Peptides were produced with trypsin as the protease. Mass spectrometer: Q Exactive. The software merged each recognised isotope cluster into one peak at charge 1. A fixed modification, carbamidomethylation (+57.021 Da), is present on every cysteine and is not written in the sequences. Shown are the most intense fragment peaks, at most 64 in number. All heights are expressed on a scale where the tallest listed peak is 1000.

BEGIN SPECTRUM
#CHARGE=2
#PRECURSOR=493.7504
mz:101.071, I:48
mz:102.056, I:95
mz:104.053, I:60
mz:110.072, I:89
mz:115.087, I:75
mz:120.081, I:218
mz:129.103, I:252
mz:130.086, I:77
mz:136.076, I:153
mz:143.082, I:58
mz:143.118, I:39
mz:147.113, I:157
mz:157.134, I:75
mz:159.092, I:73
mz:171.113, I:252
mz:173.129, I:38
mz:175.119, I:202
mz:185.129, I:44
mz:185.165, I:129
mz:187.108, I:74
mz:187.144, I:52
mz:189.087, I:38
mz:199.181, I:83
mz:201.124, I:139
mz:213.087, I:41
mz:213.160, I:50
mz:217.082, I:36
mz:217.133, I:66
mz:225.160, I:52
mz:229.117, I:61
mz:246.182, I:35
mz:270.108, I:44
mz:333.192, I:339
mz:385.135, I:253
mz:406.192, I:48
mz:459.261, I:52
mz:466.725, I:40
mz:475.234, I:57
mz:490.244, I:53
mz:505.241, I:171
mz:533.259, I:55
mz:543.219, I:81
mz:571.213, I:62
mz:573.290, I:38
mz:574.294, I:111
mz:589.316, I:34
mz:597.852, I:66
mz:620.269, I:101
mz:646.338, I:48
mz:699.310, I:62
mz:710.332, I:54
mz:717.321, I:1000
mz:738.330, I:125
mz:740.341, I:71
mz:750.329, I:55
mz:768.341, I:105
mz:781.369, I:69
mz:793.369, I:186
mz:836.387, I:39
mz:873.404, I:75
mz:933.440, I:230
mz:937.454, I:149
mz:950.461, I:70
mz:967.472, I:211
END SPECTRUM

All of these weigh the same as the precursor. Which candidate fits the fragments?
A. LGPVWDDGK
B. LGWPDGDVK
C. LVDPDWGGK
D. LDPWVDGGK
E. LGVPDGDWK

Answer: E (LGVPDGDWK).

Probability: 99%
Peak annotations:
- y1-H2O, 129.103
- y1-NH3, 130.086
- a2, 143.118
- y1, 147.113
- imm. W, 159.092
- b2, 171.113
- int PDG, 270.108
- y2, 333.192
- int PDGD, 385.135
- y4, 505.241
- int PDGDW, 571.213
- y5, 620.269
- y6-H2O, 699.310
- y6, 717.321
- y8, 873.404